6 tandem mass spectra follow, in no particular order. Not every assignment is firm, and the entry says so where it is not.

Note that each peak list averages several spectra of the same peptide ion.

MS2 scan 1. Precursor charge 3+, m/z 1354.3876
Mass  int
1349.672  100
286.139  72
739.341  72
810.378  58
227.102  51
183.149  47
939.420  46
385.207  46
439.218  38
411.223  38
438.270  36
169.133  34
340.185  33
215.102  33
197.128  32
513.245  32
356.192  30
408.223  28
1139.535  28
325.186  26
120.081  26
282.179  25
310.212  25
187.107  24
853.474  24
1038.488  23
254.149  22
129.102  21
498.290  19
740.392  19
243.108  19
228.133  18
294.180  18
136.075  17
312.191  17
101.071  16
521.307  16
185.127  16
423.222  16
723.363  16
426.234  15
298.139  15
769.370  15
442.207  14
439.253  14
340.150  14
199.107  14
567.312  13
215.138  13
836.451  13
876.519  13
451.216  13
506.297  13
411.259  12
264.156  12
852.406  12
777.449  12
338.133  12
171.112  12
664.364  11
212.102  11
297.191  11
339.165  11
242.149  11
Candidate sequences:
1. Q[Gln->pyro-Glu]LDVFLDPNDPKVIEQAIKDGIPLSVIEAAQQSPVYK - 60%
Peak identities:
mz,ion
101.07,imm. Q
120.08,imm. F
129.10,y1-H2O
136.08,imm. Y
197.13,a2
340.15,b3
411.22,a4
439.22,b4
506.30,y4

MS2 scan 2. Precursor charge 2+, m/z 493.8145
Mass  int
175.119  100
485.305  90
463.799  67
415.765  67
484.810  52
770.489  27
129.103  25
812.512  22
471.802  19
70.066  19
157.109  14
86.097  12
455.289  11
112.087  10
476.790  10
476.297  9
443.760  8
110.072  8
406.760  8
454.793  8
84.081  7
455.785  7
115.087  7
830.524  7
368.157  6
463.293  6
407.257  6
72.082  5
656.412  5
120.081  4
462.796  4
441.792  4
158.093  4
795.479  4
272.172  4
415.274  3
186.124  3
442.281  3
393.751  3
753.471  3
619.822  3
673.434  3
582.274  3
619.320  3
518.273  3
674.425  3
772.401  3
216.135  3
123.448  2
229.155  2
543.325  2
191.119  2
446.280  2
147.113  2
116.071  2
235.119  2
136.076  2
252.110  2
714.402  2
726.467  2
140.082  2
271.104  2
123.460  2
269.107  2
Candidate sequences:
1. RATITLRR - 98%
Modifications: none
Peak identities:
mz,ion
86.10,imm. L/I
112.09,imm. R-NH3
157.11,y1-H2O
158.09,y1-NH3
175.12,y1
406.76,b7 2+
407.26,y7-NH3 2+
415.77,y7 2+
442.28,b4
484.81,parent-H2O 2+
485.31,parent-NH3 2+
543.33,b5
656.41,b6
795.48,b7-NH3
812.51,b7
830.52,y7

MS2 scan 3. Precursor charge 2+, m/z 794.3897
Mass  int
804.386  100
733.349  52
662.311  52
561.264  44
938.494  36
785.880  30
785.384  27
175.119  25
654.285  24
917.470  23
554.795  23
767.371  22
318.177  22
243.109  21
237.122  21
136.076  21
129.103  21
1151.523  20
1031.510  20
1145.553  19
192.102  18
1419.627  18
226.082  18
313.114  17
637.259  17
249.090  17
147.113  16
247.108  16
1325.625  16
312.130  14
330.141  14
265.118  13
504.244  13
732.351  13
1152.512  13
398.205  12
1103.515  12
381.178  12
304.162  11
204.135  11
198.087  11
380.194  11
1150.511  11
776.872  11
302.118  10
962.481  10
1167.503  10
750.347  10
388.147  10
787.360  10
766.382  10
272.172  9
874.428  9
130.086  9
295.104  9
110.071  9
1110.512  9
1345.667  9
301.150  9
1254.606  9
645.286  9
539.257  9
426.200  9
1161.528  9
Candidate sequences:
1. QNSLNNIAATGGENGK - 99%
Modifications: none
Peak identities:
mz,ion
129.10,y1-H2O
130.09,y1-NH3
147.11,y1
204.14,y2
226.08,b2-NH3
243.11,b2
301.15,y3-NH3
312.13,b3-H2O
313.11,b3-NH3
318.18,y3
330.14,b3
426.20,b4-NH3
504.24,y5
539.26,b5-H2O
561.26,y6
645.29,y7-NH3
654.29,b6-NH3
662.31,y7
733.35,y8
766.38,b7-H2O
767.37,b7-NH3
785.38,parent-H2O 2+
785.88,parent-NH3 2+
787.36,y9-NH3
804.39,y9
917.47,y10
1031.51,y11
1145.55,y12
1345.67,y14

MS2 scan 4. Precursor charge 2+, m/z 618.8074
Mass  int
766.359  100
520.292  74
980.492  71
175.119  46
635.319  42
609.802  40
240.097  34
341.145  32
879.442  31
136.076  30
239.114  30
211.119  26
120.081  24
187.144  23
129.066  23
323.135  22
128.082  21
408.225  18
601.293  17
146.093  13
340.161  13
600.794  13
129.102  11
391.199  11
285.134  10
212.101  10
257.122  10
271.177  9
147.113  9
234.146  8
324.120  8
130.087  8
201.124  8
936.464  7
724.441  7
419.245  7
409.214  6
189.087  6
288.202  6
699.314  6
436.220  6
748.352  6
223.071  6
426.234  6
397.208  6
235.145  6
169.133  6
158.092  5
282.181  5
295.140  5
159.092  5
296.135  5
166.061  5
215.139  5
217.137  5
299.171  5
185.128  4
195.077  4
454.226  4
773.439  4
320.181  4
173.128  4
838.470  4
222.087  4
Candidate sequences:
1. QQTIMDTMIR - 99%
Modifications: none
Peak identities:
mz,ion
158.09,y1-NH3
175.12,y1
187.14,internal TI-CO
215.14,internal TI
239.11,b2-H2O
240.10,b2-NH3
257.12,b2
271.18,y2-NH3
288.20,y2
340.16,b3-H2O
341.15,b3-NH3
419.25,y3
454.23,b4-NH3
520.29,y4
609.80,parent-H2O 2+
635.32,y5
699.31,b6-H2O
748.35,y6-H2O
766.36,y6
879.44,y7
980.49,y8

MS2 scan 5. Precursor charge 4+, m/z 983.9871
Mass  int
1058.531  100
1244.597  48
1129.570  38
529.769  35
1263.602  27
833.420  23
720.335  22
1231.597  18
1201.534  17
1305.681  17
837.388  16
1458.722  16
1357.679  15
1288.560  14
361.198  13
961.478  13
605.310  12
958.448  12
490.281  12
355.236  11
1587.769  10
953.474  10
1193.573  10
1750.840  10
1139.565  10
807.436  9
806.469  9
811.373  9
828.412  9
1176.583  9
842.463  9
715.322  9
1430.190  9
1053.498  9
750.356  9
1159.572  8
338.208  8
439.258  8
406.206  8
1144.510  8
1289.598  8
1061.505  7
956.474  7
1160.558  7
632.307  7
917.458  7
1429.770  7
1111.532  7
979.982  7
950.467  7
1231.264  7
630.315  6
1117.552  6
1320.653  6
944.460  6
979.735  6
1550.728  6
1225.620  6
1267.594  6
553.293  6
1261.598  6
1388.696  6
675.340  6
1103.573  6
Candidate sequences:
1. QLLTDNMDILHAMKDALMKYETIDAPQIDDLMAR - 90%
Modifications: none
Peak identities:
mz,ion
338.21,b3-NH3
355.24,b3
439.26,b4-NH3
490.28,y4
529.77,y9 2+
553.29,b5-H2O
605.31,y5
720.34,y6
833.42,y7
944.46,y8-NH3
961.48,y8
979.74,parent-NH3 4+
979.98,parent-NH3 4+ isotope
1058.53,y9
1129.57,y10
1193.57,y31 3+
1231.26,y32 3+
1231.60,y32 3+ isotope
1244.60,y11
1357.68,y12
1458.72,y13
1587.77,y14
1750.84,y15

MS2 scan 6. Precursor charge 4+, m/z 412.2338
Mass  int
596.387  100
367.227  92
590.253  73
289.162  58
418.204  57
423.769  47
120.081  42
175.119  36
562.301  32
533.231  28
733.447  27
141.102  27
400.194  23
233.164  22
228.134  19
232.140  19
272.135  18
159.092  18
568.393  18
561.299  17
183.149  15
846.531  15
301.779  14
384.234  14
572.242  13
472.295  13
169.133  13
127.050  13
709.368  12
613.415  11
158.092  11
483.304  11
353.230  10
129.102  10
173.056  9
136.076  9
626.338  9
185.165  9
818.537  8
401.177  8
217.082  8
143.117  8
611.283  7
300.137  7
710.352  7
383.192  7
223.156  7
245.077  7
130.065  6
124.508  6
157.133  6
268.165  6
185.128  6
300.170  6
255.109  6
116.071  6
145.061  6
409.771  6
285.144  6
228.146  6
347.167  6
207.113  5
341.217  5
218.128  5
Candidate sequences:
1. RAVGVLHLPLGDENR - 99%
Modifications: none
Peak identities:
mz,ion
145.06,internal GD-CO
158.09,y1-NH3
173.06,internal GD
175.12,y1
217.08,internal DE-CO
228.13,internal AVG
228.15,b2
245.08,internal DE
268.17,internal PLG
272.14,y2-NH3
289.16,y2
367.23,b7 2+
383.19,internal PLGD
384.23,b4
400.19,y3-H2O
401.18,y3-NH3
418.20,y3
423.77,b8 2+
472.30,b9 2+
483.30,b5
533.23,y4
568.39,a6
572.24,y5-H2O
590.25,y5
596.39,b6
733.45,b7
818.54,a8
846.53,b8

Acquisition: Organism(s): Escherichia coli. For these spectra the fragmentation method was HCD.